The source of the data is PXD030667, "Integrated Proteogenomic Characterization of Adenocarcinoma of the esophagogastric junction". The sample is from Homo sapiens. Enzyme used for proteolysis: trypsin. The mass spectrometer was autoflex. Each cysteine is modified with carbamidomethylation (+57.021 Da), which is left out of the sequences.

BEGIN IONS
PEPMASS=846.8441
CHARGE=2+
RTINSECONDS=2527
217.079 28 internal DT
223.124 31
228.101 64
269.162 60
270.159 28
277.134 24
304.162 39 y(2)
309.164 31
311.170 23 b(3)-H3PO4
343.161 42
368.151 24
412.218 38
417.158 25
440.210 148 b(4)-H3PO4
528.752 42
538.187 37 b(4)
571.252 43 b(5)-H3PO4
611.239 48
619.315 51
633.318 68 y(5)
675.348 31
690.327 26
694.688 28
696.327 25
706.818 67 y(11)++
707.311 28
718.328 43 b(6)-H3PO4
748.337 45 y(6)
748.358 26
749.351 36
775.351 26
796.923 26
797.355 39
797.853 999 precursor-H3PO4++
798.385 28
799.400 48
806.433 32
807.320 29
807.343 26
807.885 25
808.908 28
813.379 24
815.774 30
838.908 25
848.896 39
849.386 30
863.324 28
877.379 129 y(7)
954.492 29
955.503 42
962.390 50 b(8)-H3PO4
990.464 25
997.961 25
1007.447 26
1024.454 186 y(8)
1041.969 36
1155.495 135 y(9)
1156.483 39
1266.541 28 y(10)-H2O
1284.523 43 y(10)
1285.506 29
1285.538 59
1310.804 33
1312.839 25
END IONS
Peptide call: (+42.01)-AS(+79.97)KEMFEDTVEER, probability 99%
PTMs: acetylation on the N-terminus and phosphorylation on S2
Intensity explained: 58%
Bonds covered: 8 of 12
Organism: Homo sapiens